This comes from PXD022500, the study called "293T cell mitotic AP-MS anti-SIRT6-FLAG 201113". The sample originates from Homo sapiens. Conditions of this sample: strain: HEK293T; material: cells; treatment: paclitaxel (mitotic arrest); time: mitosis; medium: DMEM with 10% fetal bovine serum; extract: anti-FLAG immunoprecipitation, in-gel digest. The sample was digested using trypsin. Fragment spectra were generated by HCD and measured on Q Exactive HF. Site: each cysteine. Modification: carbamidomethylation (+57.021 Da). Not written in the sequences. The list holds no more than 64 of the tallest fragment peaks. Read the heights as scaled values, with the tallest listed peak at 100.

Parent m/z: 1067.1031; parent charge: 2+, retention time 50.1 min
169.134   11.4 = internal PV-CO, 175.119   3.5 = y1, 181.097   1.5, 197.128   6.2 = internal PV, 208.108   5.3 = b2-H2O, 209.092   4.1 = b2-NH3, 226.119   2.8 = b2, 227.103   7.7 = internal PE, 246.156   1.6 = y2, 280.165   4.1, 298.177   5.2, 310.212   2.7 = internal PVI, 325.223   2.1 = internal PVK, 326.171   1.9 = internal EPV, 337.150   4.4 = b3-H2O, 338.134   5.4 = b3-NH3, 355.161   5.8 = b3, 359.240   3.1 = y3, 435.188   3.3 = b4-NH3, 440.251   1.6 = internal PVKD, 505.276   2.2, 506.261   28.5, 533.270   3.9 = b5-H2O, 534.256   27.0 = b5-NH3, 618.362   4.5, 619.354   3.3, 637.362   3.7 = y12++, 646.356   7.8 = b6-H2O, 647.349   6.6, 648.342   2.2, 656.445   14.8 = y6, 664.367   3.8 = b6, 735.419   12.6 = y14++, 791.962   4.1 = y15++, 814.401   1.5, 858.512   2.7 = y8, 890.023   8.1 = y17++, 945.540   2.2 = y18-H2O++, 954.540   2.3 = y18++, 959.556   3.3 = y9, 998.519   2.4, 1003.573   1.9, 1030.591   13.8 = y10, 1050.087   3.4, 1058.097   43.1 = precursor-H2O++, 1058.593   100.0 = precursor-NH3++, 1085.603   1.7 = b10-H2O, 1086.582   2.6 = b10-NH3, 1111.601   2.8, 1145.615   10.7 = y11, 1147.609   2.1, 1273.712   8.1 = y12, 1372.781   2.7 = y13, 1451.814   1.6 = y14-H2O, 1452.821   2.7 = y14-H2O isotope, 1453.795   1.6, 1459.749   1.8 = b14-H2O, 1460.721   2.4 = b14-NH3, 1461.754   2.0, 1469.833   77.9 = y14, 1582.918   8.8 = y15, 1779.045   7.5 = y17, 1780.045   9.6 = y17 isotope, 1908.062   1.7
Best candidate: QPEPVIPVKDATSDLAIIAR
Certainty: firm, 99%
PTMs: none | Chemical formula: C95H161N25O30 | Monoisotopic mass: 2132.1841 Da | Precursor error: +3.5 ppm | Backbone bonds with an ion: 14 of 19 | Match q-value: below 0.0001 | Neutral mass: 2132.192 Da